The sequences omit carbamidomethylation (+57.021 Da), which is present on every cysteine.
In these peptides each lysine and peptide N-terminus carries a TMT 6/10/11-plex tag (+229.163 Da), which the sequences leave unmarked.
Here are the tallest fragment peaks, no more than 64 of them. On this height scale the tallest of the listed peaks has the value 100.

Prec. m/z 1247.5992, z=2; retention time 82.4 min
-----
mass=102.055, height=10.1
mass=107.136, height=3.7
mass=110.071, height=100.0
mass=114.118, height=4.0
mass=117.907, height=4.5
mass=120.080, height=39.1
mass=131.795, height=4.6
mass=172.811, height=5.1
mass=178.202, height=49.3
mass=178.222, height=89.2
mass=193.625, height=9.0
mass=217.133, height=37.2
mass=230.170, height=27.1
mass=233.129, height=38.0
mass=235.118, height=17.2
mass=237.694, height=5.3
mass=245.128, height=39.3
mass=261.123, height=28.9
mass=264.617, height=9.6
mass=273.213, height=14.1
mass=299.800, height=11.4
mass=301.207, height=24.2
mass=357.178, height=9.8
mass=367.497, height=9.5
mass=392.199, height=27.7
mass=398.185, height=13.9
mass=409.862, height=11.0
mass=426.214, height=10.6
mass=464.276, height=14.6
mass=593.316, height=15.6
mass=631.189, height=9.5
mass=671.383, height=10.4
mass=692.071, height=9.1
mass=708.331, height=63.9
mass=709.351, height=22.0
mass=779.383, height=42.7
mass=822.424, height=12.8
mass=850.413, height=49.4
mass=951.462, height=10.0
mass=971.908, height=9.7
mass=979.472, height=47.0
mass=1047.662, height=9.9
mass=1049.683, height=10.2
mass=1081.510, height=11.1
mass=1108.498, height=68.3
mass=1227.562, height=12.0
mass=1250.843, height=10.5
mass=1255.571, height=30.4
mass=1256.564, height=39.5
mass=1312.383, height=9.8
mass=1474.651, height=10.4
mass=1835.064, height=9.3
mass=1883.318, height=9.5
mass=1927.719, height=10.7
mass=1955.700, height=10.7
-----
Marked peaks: 301.21 b1, 464.28 b2, 593.32 b3, 708.33 b4, 779.38 b5, 850.41 b6, 979.47 b7, 1108.50 b8, 1255.57 b9, 273.21 a1, 822.42 a6, 951.46 a7, 217.13 internal PF-28, 233.13 internal PY-28, 235.12 internal HP, 245.13 internal PF, 261.12 internal PY, 392.20 internal PFF, 398.19 internal HPY, 102.06 E immonium, 110.07 H immonium, 120.08 F immonium, 230.17 whole tag, 1256.56 b9 isotope
Leading candidate: AYEDAAEEFHPYIPFFATF [99%]
PTMs: only the fixed ones; Precursor mass error: +4.3 ppm; Matched intensity: 66%; Backbone bonds with an ion: 9 of 18; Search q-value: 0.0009; Precursor neutral mass: 2493.184 Da; Peptide ends: one end was not made by the enzyme; Order not fixed by the main ion series: H10-F19

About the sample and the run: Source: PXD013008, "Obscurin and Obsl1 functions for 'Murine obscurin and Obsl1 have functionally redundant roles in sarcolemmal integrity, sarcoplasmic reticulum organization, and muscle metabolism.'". The sample was prepared from Mus musculus. Experimental condition: run type: fraction series; material: tibialis anterior muscle. Proteins were subjected to digestion with trypsin. Data were collected with HCD fragmentation on LTQ Orbitrap Elite.